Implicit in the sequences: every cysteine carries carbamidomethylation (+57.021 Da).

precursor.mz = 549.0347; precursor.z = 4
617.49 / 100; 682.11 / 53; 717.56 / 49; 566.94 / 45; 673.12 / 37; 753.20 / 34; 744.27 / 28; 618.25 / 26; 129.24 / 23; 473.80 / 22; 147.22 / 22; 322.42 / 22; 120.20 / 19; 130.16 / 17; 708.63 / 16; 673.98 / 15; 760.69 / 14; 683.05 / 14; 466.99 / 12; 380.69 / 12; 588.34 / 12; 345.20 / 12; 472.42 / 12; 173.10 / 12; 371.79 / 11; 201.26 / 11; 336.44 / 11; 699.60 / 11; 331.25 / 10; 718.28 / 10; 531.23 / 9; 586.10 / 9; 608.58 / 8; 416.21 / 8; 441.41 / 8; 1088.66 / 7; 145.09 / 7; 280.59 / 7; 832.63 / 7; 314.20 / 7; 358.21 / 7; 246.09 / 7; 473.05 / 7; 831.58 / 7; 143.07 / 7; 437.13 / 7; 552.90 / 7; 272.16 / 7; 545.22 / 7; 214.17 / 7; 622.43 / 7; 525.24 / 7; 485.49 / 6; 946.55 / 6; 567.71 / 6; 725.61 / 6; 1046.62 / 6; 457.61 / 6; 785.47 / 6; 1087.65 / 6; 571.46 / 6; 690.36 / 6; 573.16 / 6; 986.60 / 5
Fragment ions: F immonium = 120.20, y1-18 = 129.24, y1 = 147.22, y2 = 246.09, b6^2+ = 345.20, b3-17 = 358.21, b7^2+ or y7^2+ = 380.69, b8^2+ or y8^2+ = 416.21, b4-17 = 472.42, y9^2+ = 473.80, y10^2+ or b10^2+ = 531.23, y11^2+ or b11^2+ = 566.94, b5-17 = 571.46, b5 = 588.34, y12-18^2+ = 608.58, y12^2+ = 617.49, y13^2+ or b13^2+ = 682.11, b14-18^2+ or y14-18^2+ = 708.63, y14^2+ or b14^2+ = 717.56, y15^2+ = 753.20, y7 or b7 = 760.69, y9 = 946.55
Rank 1: FKVNVTAAETADDASRAEAVK
Match confidence: 0.99
Mods: none
Chemical formula: C93H153N27O34
Calculated mass: 2192.1073 Da
Error: +1.1 ppm
Share of listed intensity explained: 54%
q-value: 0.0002
Measured neutral mass: 2192.110 Da
Order not fixed by the main ion series: F1-V5, A7-E9, T10-D12, D13-A19

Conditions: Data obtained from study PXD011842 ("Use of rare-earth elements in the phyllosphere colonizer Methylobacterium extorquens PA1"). Taxon: Methylorubrum extorquens PA1. Conditions of this sample: strain: PA1; material: bacterial cells. Proteins were subjected to digestion with trypsin. Mass spectrometer Orbitrap Fusion, fragmentation HCD. Fragments were measured at unit resolution, so match them within 0.5 m/z.